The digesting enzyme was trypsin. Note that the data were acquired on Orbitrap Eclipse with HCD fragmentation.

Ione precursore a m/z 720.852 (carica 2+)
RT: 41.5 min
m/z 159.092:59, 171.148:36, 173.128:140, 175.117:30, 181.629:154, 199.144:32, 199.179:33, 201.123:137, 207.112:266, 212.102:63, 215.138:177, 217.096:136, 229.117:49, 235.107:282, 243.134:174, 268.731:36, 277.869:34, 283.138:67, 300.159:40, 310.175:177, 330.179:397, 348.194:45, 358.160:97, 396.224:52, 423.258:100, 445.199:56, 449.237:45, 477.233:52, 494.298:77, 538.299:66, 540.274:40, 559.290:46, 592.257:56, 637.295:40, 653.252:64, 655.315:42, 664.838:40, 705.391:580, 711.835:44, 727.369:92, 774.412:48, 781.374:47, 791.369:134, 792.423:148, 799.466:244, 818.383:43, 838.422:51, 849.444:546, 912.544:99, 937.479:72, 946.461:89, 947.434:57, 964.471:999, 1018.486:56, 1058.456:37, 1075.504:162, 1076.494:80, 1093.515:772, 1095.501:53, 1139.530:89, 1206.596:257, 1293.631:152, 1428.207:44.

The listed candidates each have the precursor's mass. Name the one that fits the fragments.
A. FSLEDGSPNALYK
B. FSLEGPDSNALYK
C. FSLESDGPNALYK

A, namely FSLEDGSPNALYK.

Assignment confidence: 0.99
Interpreted peaks: SL-CO internal (173.128), SL internal (201.123), a2 (207.112), PN internal (212.102), LE-CO internal (215.138), b2-H2O (217.096), b2 (235.107), LE internal (243.134), PNA internal (283.138), y2 (310.175), b3-H2O (330.179), b3 (348.194), LED internal (358.160), PNAL internal (396.224), y3 (423.258), a4 (449.237), b4 (477.233), y4 (494.298), b5 (592.257), y6 (705.391), y7-H2O (774.412), y7 (792.423), y8 (849.444), y9-H2O (946.461), y9 (964.471), y10-H2O (1075.504), y10-NH3 (1076.494), y10 (1093.515), y11 (1206.596), y12 (1293.631)